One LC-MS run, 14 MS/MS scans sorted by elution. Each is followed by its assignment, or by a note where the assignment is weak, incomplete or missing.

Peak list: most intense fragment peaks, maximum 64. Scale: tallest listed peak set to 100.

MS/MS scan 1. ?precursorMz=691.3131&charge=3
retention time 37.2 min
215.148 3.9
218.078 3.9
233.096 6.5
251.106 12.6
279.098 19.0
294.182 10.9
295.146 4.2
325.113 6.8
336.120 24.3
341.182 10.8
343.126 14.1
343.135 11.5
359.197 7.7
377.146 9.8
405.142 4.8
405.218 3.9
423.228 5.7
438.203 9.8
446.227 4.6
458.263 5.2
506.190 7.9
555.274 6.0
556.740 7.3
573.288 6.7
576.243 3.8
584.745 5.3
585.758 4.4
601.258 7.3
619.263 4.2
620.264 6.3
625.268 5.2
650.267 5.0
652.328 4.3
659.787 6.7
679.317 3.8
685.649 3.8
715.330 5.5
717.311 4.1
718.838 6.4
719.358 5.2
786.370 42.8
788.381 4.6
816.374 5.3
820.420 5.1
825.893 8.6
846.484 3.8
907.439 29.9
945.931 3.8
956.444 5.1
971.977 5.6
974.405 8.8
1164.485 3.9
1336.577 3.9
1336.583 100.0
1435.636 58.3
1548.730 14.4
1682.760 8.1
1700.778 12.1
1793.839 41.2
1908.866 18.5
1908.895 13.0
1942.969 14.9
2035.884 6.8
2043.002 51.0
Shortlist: unidentified

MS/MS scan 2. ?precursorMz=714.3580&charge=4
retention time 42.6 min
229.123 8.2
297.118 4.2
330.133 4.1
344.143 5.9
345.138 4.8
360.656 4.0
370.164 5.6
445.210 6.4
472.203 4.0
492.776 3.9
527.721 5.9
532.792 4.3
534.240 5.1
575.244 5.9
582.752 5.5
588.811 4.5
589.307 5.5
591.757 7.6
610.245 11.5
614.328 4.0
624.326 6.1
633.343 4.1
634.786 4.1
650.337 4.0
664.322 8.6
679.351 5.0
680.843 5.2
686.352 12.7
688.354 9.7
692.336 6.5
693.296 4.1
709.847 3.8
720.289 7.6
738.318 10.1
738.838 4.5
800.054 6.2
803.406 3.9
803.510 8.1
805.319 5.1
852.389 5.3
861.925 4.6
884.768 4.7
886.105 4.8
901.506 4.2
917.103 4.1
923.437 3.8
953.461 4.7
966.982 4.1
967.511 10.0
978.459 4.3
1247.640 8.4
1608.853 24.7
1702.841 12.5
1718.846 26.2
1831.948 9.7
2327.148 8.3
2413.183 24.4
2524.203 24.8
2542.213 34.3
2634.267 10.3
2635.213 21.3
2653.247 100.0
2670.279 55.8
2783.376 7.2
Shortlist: {"ALQEAH[+15.9949]QQTLDDLQAEEDKVNTLTK": 0.30}
Ions assigned: 344.143 int. LDD, 472.203 int. DDLQ, 588.811 y10 2+, 624.326 y11 2+, 679.351 y12-H2O 2+, 688.354 y12 2+, 709.847 precursor-H2O 4+, 803.510 y7, 901.506 y8-NH3, 966.982 y17 2+, 1247.640 y11, 1718.846 y15, 1831.948 y16, 2413.183 y21, 2524.203 y22-H2O, 2542.213 y22, 2653.247 y23-NH3, 2670.279 y23, 2783.376 y24

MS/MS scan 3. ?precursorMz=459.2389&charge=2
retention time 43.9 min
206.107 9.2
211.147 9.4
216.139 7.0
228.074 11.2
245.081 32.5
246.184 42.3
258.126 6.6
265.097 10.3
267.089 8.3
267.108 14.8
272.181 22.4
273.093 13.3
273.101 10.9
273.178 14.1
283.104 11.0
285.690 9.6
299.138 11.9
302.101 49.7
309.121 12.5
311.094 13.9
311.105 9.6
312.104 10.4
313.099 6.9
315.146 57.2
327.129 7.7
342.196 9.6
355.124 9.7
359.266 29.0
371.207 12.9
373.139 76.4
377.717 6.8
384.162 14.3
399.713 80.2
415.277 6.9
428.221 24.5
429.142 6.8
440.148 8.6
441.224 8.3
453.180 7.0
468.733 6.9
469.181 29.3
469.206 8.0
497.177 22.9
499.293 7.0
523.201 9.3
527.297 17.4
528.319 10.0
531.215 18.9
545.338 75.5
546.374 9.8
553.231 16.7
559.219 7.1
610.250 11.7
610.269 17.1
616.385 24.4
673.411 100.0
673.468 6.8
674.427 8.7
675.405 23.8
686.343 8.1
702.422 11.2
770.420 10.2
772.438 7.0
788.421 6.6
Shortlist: {"[+27.9949]-TDGAWIVK": 0.90}
Elemental formula: C42H64N10O13
Ions assigned: 245.081 b2, 246.184 y2, 258.126 int. AW, 273.178 y4 2+, 302.101 b3, 315.146 int. GAW, 355.124 b4-H2O, 359.266 y3, 373.139 b4, 528.319 y4-NH3, 545.338 y4, 559.219 b5, 616.385 y5, 673.411 y6, 770.420 y7-H2O, 788.421 y7

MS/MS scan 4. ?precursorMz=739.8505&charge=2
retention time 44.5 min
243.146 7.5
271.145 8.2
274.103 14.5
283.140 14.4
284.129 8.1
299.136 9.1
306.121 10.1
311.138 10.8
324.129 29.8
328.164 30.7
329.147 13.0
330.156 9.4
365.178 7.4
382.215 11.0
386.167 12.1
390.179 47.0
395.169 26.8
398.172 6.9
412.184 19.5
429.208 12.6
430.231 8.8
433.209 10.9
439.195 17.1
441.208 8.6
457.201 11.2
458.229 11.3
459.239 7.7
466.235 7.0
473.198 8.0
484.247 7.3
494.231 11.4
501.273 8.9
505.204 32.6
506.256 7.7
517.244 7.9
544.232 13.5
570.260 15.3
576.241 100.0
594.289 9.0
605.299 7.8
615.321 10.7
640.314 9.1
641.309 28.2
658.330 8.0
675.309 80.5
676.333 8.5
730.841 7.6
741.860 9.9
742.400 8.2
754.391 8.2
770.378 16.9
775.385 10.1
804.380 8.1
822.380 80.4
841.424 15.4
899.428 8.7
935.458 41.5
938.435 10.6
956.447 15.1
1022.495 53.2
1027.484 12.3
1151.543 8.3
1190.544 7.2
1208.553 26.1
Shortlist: {"GAAAGESLFVAN[+0.9840]HAY": 0.98}
Elemental formula: C66H95N17O22
Ions assigned: 243.146 a4, 271.145 b4, 274.103 int. GES, 324.129 int. AN[+0.9840]H, 328.164 b5, 329.147 int. AAGE, 390.179 y3, 395.169 int. AN[+0.9840]HA, 429.208 a6, 433.209 int. FVAN[+0.9840], 439.195 b6-H2O, 457.201 b6, 505.204 y4, 544.232 b7, 576.241 y5, 640.314 y12 2+, 675.309 y6, 730.841 precursor-H2O 2+, 804.380 b9, 822.380 y7, 935.458 y8, 1022.495 y9, 1151.543 y10, 1190.544 y11-H2O, 1208.553 y11

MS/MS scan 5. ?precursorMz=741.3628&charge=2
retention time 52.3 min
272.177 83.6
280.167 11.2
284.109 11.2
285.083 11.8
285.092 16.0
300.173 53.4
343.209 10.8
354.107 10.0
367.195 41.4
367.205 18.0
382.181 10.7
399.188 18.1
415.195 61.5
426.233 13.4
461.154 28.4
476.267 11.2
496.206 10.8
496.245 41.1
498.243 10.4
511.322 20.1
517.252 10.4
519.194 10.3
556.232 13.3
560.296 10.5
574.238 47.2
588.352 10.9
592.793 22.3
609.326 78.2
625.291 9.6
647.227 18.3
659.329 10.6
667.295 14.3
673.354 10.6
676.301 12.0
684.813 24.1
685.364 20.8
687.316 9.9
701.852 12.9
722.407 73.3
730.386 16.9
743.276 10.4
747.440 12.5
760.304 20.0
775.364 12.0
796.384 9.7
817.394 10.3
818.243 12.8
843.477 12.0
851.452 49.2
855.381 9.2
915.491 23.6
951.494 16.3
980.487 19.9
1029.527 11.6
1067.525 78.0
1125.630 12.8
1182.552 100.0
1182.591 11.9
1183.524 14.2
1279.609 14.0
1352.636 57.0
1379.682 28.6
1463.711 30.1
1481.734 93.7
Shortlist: no reliable match

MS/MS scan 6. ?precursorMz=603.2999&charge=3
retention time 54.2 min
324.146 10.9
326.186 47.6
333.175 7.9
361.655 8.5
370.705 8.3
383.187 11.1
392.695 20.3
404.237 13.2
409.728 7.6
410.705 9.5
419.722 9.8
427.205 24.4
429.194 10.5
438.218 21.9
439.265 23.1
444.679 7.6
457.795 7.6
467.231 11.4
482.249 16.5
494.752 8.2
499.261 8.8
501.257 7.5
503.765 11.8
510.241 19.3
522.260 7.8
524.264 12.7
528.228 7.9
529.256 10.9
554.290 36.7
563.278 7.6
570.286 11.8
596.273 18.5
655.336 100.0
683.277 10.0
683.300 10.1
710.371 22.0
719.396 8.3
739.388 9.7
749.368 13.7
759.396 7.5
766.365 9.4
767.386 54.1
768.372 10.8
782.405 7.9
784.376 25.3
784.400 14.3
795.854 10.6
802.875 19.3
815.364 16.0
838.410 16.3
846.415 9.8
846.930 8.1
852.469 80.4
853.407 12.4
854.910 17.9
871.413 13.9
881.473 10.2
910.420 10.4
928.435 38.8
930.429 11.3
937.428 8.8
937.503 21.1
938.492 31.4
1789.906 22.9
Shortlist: {"VSWHLSGLGSETDIHGL": 0.99}
Elemental formula: C80H122N22O26
Ions assigned: 324.146 int. WH, 326.186 y3, 392.695 y7 2+, 427.205 y8-H2O 2+, 439.265 y4, 482.249 a4, 503.765 b10-H2O 2+, 510.241 b4, 524.264 int. SWHL, 554.290 y5, 655.336 y6, 710.371 b6, 739.388 a7, 749.368 b7-H2O, 766.365 y7-H2O, 767.386 b7, 784.376 y7, 853.407 y8-H2O, 854.910 y16 2+, 871.413 y8, 910.420 y9-H2O, 928.435 y9, 937.503 b9

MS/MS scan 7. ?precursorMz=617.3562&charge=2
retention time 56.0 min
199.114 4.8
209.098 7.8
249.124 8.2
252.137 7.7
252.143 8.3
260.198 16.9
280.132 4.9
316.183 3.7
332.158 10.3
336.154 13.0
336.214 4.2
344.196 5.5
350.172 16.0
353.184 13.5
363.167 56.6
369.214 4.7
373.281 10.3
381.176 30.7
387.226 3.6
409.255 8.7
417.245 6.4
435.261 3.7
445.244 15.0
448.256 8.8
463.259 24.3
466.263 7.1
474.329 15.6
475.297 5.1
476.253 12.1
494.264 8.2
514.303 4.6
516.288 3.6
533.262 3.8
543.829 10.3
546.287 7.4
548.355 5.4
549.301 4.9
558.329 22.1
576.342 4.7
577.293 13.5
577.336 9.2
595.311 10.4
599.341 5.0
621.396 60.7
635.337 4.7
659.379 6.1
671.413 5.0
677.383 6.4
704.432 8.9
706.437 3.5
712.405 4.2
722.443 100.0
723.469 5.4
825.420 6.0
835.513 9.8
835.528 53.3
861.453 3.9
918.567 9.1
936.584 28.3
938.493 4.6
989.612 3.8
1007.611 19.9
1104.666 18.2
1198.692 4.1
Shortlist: {"EPATLTFTILK": 0.99}
Elemental formula: C58H96N12O17
Ions assigned: 249.124 int. TF, 260.198 y2, 280.132 b3-H2O, 332.158 int. TFT-H2O, 350.172 int. TFT, 373.281 y3, 381.176 b4-H2O, 387.226 int. ATLT, 463.259 int. TLTF, 474.329 y4, 494.264 b5-H2O, 543.829 y10-H2O 2+, 595.311 b6-H2O, 621.396 y5, 704.432 y6-H2O, 722.443 y6, 835.528 y7, 918.567 y8-H2O, 936.584 y8, 989.612 y9-H2O, 1007.611 y9, 1104.666 y10

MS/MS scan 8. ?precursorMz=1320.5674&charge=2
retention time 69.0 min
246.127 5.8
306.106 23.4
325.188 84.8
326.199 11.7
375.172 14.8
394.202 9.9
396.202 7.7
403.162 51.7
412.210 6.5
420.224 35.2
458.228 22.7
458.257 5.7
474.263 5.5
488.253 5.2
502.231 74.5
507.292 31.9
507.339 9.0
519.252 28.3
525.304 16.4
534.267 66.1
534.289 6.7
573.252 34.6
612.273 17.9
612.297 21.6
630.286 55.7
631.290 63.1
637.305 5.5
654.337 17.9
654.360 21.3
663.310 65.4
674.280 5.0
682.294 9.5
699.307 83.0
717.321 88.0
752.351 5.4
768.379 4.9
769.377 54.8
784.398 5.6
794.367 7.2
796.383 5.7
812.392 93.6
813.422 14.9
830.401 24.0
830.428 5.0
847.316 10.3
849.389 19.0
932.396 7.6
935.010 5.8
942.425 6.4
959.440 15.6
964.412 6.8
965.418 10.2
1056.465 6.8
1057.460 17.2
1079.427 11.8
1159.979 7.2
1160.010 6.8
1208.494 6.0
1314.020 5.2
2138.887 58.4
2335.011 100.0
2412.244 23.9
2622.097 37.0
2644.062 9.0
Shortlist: {"[+27.9949]-NYPVQSIEDPFDQDDWENWSK": 0.90}
Elemental formula: C118H158N28O42
Ions assigned: 306.106 b2, 325.188 int. PVQ, 375.172 a3, 403.162 b3, 420.224 y3, 488.253 int. YPVQ, 502.231 b4, 525.304 int. PVQSI, 534.267 y4, 612.273 b5-H2O, 630.286 b5, 663.310 y5, 699.307 b6-H2O, 717.321 b6, 812.392 b7-H2O, 830.401 b7, 849.389 y6, 942.425 b8-NH3, 959.440 b8, 964.412 y7, 1056.465 b9-H2O, 1057.460 b9-NH3, 1079.427 y8, 2138.887 y17, 2335.011 y19

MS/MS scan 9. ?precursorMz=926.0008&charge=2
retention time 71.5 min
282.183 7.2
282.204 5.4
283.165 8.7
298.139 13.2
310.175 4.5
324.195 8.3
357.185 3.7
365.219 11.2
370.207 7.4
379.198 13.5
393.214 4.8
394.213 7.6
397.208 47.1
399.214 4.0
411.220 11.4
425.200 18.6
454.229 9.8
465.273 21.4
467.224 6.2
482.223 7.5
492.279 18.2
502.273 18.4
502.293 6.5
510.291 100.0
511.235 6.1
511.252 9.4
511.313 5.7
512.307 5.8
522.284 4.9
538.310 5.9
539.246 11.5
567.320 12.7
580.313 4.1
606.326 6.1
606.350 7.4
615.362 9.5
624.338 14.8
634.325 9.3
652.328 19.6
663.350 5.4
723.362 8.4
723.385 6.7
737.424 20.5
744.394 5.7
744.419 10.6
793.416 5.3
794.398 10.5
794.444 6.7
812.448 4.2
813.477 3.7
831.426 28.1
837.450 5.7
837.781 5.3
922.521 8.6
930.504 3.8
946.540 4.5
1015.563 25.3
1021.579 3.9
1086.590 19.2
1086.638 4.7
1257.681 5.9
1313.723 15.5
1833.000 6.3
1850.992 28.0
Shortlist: {"ID[-18.0106]DLVGGLAALSELHAFK": 0.45, "IDD[-18.0106]LVGGLAALSELHAFK": 0.45}
Ions assigned, assuming the first: 298.139 a3, 365.219 y3, 425.200 int. D[-18.0106]DLV, 467.224 int. SELH, 502.273 y4, 615.362 y5, 624.338 a7, 634.325 b7-H2O, 652.328 b7, 744.394 y6, 812.448 y16-NH3 2+, 831.426 y7, 1015.563 y9, 1086.590 y10, 1313.723 y13, 1850.992 precursor

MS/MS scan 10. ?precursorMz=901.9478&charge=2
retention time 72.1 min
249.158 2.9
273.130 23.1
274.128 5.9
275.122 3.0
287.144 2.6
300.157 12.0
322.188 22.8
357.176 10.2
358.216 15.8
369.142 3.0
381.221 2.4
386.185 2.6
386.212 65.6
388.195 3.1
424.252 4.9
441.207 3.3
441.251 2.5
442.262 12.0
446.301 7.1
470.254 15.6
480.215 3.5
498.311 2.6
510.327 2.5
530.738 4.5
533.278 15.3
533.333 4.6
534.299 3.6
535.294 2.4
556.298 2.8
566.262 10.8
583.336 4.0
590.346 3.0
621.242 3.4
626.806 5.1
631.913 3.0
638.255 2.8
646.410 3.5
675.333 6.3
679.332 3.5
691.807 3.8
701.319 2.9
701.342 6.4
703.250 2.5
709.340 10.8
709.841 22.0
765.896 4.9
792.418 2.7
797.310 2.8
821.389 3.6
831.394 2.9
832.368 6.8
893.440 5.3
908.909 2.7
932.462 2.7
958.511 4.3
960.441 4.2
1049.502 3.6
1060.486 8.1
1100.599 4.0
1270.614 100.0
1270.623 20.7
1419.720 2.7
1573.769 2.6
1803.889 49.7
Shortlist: {"[+27.9949]-MLLFPLTQQHEDFR": 0.75}
Ions assigned: 273.130 b2, 322.188 y2, 358.216 a3, 386.212 b3, 480.215 y7 2+, 530.738 y8 2+, 533.278 b4, 566.262 y4, 626.806 y10-H2O 2+, 675.333 b11-NH3 2+, 709.340 y11 2+, 765.896 y12 2+, 893.440 precursor-NH3 2+, 1060.486 y8, 1100.599 b9, 1270.614 y10

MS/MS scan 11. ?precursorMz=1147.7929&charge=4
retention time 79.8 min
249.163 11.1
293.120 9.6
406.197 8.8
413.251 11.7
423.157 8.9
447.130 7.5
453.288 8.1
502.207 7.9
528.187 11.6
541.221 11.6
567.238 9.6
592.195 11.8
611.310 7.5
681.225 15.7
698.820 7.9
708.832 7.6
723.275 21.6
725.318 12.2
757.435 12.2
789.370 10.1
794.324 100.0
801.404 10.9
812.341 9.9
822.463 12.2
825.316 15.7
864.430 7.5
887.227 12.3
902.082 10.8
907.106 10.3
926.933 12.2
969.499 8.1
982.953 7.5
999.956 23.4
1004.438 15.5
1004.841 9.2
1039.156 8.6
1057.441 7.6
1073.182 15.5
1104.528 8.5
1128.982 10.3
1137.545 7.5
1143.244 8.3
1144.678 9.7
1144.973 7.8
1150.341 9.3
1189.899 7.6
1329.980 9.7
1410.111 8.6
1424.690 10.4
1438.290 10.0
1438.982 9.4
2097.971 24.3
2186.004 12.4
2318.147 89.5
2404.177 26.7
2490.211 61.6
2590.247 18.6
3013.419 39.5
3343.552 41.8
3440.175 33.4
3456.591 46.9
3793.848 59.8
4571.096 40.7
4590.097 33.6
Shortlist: {"IYEDSDAPLQLKGFYEEVSSPLLSEVN[+0.9840]FHYPDNTVNSLTR": 0.35, "IYEDSDAPLQLKGFYEEVSSPLLSEVNFHYPDNTVNSLTR as its M+1 isotope": 0.15, "IYEDSDAPLQLKGFYEEVSSPLLSEVNFHYPDN[+0.9840]TVNSLTR": 0.05, "IYEDSDAPLQLKGFYEEVSSPLLSEVNFHYPDNTVN[+0.9840]SLTR": 0.05}
Ions assigned, assuming the first: 249.163 a2, 406.197 b3, 447.130 int. EDSD, 708.832 y12 2+, 723.275 b6, 794.324 b7, 907.106 y24 3+, 926.933 b16-NH3 2+, 999.956 b17 2+, 1004.438 b9, 1424.690 y25 2+, 2097.971 b18, 2404.177 y21, 2590.247 y23, 3343.552 y29, 3456.591 y30

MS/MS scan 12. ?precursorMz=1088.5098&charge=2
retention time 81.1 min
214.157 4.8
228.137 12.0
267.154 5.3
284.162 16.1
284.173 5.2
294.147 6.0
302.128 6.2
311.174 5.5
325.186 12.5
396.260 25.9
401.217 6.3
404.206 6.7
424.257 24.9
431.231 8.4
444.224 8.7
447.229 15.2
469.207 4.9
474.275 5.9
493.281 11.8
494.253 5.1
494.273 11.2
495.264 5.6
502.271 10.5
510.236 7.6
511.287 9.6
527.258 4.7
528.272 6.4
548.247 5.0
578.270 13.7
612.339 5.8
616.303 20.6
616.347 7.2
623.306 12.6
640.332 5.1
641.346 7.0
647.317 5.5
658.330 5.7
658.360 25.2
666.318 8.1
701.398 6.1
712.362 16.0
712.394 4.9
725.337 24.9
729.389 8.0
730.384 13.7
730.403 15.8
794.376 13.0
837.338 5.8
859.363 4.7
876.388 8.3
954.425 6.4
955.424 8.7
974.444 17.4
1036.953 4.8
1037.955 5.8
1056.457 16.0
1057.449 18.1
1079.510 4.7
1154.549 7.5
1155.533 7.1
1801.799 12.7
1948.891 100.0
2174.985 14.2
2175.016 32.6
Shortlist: {"LNPVSFAYEVTS[+27.9949]DFMHYK": 0.60, "LNPVSFAYEVT[+27.9949]SDFMHYK": 0.30}
Ions assigned, assuming the first: 228.137 b2, 284.162 int. PVS, 311.174 int. NPV, 325.186 b3, 396.260 a4, 424.257 b4, 431.231 int. PVSF, 447.229 y3, 469.207 int. SFAY, 493.281 b5-H2O, 494.253 b5-NH3, 511.287 b5, 578.270 y4, 658.360 b6, 701.398 a7, 712.362 b7-NH3, 725.337 y5, 729.389 b7, 1056.457 y8, 1079.510 precursor-H2O 2+, 1155.533 y9, 1948.891 y16

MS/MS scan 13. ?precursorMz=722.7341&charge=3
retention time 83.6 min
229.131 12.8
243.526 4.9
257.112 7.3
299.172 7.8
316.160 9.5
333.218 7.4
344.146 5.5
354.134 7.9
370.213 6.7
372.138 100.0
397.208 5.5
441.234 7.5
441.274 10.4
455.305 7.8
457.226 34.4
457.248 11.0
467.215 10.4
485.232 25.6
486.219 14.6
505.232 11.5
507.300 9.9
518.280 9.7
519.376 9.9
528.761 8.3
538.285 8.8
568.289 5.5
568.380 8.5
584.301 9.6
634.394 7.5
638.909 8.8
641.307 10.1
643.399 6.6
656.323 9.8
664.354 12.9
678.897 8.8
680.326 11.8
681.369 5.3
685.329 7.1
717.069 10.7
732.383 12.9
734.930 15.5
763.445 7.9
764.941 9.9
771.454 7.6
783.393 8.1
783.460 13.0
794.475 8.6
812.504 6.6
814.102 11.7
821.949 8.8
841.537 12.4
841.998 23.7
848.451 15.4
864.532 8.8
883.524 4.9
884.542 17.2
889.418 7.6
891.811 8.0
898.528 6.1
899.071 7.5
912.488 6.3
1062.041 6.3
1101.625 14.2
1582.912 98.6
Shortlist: {"[+27.9949]-IDDLVGGLAALSELHAFKLR": 0.85}
Elemental formula: C98H160N26O29
Ions assigned: 257.112 b2, 299.172 int. GGLA, 344.146 a3, 354.134 b3-H2O, 372.138 b3, 457.226 a4, 467.215 b4-H2O, 485.232 b4, 507.300 y8 2+, 584.301 b5, 634.394 y5, 641.307 b6, 680.326 b7-H2O, 717.069 precursor-NH3 3+, 734.930 y13 2+, 763.445 y14 2+, 771.454 y6, 884.542 y7, 1582.912 y15

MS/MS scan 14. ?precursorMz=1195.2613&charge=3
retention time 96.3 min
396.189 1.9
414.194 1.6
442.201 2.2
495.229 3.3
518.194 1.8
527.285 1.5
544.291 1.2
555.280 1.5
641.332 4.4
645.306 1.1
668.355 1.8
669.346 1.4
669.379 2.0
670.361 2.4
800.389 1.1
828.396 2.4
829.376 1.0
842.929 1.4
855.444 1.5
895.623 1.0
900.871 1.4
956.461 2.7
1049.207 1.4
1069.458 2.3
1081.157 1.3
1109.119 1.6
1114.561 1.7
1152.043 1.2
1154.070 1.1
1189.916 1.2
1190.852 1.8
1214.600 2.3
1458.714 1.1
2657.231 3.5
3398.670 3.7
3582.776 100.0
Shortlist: unassigned

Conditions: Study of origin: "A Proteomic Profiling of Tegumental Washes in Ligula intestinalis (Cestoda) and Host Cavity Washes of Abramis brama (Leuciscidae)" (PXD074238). Conditions of this sample: extract: PBS wash with protease inhibitors. The proteins had been digested by trypsin. For these measurements the instrument was timsTOF Pro.